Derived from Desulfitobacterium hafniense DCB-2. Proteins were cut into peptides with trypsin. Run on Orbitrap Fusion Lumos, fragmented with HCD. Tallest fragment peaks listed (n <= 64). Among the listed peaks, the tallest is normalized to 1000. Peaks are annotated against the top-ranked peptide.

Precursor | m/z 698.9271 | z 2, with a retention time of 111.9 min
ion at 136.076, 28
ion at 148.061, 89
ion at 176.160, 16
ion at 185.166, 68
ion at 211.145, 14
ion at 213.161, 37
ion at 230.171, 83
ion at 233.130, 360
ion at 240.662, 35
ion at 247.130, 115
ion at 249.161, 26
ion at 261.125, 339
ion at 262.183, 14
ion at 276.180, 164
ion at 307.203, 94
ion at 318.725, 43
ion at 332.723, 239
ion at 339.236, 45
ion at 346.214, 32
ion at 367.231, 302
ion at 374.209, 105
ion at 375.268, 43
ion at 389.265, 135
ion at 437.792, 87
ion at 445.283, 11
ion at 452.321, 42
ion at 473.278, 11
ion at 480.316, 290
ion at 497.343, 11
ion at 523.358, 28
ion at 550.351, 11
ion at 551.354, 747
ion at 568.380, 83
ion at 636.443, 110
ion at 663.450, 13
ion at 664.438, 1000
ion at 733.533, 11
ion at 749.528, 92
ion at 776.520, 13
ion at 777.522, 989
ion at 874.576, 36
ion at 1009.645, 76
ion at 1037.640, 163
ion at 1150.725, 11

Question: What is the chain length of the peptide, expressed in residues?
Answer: Residue count: 10.

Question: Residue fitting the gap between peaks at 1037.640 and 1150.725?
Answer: Gap of 113.085 observed, consistent with residue mass 113.084 for leucine or isoleucine (L/I).

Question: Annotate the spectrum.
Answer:
- 148.061: y(1)
- 247.130: y(2)
- 367.231: b(1)
- 480.316: b(2)
- 551.354: b(3)
- 664.438: b(4)
- 777.522: b(5)
- 389.265: b(5)++
- 874.576: b(6)
- 437.792: b(6)++
- 1037.640: b(7)
- 1150.725: b(8)
- 339.236: a(1)
- 452.321: a(2)
- 523.358: a(3)
- 636.443: a(4)
- 749.528: a(5)
- 1009.645: a(7)
- 185.166: IV-CO internal
- 211.145: LP internal
- 213.161: IV internal
- 233.130: PY-CO internal
- 261.125: PY internal
- 374.209: LPY internal
- 473.278: PYIV internal
- 136.076: immonium Y
- 230.171: tag ion

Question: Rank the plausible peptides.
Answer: (tmt)-HIALLPYIVE
Assignment confidence: 0.99

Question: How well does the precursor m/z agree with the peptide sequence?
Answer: From the calculated m/z, 698.9237, an error of +4.8 ppm follows.

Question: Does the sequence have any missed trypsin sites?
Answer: No, none.

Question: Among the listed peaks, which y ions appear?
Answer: y1 and y2.